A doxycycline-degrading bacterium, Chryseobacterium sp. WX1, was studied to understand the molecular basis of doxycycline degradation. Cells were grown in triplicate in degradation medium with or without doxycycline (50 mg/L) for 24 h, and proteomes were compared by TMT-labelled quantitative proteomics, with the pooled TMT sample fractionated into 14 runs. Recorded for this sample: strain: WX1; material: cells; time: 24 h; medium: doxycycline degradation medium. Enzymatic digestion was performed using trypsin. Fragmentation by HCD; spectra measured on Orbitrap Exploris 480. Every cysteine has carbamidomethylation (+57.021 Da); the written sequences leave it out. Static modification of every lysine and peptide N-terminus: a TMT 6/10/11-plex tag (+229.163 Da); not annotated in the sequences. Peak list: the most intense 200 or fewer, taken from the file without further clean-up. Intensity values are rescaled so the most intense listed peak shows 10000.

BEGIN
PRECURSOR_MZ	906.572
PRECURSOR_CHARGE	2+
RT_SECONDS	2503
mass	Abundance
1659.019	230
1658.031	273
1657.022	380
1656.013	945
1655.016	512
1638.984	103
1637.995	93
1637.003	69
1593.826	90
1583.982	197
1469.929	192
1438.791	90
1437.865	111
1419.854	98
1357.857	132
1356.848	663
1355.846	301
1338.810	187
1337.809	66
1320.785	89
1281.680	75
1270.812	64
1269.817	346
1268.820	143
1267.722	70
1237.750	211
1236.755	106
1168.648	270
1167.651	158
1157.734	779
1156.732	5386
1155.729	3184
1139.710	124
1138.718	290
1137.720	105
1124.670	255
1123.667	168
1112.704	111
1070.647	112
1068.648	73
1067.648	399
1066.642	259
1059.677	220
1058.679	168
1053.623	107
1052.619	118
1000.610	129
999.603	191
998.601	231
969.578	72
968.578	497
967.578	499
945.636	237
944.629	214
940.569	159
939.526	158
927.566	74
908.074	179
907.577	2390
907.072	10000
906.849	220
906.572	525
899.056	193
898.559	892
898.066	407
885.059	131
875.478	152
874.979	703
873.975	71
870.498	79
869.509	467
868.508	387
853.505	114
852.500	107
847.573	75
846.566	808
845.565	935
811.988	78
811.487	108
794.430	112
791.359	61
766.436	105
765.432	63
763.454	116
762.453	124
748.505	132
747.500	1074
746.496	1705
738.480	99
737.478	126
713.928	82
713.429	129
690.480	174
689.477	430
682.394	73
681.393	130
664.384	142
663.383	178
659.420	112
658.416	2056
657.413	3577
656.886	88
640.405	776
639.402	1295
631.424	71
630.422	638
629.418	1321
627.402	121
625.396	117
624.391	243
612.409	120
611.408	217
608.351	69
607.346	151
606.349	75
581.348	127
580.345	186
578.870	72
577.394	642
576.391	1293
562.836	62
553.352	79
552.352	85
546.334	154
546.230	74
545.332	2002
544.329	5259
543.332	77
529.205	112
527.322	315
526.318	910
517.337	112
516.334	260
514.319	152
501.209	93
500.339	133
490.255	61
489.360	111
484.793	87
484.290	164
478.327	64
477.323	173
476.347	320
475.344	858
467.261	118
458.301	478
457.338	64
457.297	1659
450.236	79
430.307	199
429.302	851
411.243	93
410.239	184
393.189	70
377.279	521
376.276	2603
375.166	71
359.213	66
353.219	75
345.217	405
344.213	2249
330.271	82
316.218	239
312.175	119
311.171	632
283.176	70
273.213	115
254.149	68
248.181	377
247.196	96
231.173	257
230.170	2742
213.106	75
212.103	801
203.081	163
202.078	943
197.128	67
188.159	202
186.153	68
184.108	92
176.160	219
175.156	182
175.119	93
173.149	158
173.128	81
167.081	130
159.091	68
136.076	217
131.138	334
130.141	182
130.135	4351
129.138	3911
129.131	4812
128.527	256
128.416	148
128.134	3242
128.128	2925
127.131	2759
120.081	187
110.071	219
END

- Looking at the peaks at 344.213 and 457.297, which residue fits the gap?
  Measured gap 113.084 versus residue mass 113.084: a match to leucine or isoleucine (L/I).

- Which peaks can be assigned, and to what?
  127.131 [reporter], 128.128 [reporter], 128.134 [reporter], 129.131 [reporter], 129.138 [reporter], 130.135 [reporter], 130.141 [reporter], 131.138 [reporter], 184.108 [PN-CO internal], 212.103 [PN internal], 213.106 [PN internal M+1], 230.170 [intact tag], 231.173 [intact tag M+1], 311.171 [PNV internal], 312.175 [PNV internal M+1], 316.218 [a1+], 344.213 [b1+], 345.217 [b1+ M+1], 376.276 [y1+], 377.279 [y1+ M+1], 410.239 [PNVV internal], 411.243 [PNVV internal M+1], 429.302 [a2+], 430.307 [a2+ M+1], 457.297 [b2+], 458.301 [b2+ M+1], 467.261 [PNVVG internal], 475.344 [y2+], 476.347 [y2+ M+1], 516.334 [a3+], 517.337 [a3+ M+1], 526.318 [b3-H2O+], 527.322 [b3-H2O+ M+1], 544.329 [b3+], 545.332 [b3+ M+1], 546.334 [b3+ M+2], 576.391 [y3+], 577.394 [y3+ M+1], 580.345 [PNVVGL internal], 581.348 [PNVVGL internal M+1], 629.418 [a4+], 630.422 [a4+ M+1], 631.424 [a4+ M+2], 639.402 [b4-H2O+], 640.405 [b4-H2O+ M+1], 657.413 [b4+], 658.416 [b4+ M+1], 659.420 [b4+ M+2], 689.477 [y4+], 690.480 [y4+ M+1], 746.496 [y5+], 747.500 [y5+ M+1], 748.505 [y5+ M+2], 845.565 [y6+], 846.566 [y6+ M+1], 847.573 [y6+ M+2], 868.508 [b6+], 898.066 [p-NH3++], 906.572 [p++], 944.629 [y7+], 945.636 [y7+ M+1], 967.578 [b7+], 968.578 [b7+ M+1], 969.578 [b7+ M+2], 1058.679 [y8+], 1059.677 [y8+ M+1], 1066.642 [b8+], 1123.667 [b9+], 1137.720 [y9-H2O+], 1155.729 [y9+], 1236.755 [b10+], 1268.820 [y10+], 1337.809 [b11+], 1338.810 [y11-NH3+], 1355.846 [y11+]

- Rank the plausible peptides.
  NISIPNVVGLTVK
Estimated confidence: confident

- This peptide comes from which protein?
  PASTA domain-containing protein (EU348_14010, A0A411DPF8, Chryseobacterium indologenes), residues 182 to 194.